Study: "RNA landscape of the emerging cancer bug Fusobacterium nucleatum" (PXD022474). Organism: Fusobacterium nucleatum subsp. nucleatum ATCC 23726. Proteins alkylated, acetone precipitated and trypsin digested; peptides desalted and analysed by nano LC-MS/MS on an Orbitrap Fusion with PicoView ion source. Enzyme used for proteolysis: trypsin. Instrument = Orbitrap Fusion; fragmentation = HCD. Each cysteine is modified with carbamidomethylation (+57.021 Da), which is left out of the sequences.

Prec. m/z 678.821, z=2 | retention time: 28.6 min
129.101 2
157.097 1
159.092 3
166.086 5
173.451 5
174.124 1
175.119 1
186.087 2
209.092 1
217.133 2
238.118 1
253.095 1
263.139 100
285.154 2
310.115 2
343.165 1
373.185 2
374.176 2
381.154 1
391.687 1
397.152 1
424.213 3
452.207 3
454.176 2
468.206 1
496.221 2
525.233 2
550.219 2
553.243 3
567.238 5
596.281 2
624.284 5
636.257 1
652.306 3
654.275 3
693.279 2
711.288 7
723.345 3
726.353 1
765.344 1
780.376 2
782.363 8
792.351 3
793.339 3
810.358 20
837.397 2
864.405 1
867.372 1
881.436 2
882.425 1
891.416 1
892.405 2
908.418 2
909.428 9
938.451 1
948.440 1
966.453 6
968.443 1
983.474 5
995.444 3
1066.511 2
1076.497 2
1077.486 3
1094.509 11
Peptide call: WAGHDSGVVGQPF, near certain
Mods: none
Chemical formula: C62H85N17O18
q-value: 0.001
From protein: Major outer membrane protein (PSR69_01765, A0AAX3MBK8)
Location: 199-211
Protein's organism: Fusobacterium nucleatum
Measured neutral mass: 1355.627 Da
Peptide ends: one end was not made by the enzyme
Order not fixed by the main ion series: W1-H4
Identified fragments:
y2	263.14
b8	810.36
b11	1094.51
b9	909.43
a8	782.36
b7	711.29
b10	966.45
y1	166.09
b5	567.24
b6	654.28
a4	424.21
b4	452.21
b11-NH3	1077.49
b8-H2O	792.35
imm W	159.09
int. GHD	310.12
a11	1066.51
b12^2	596.28
int. GQ	186.09
a9	881.44
b7-H2O	693.28
y3-NH3	374.18
b11-H2O	1076.50
int. AGHD	381.15
b6-H2O	636.26
b9-H2O	891.42
a10	938.45
int. GHDS	397.15
int. GV	157.10
int. HD	253.10
b10-H2O	948.44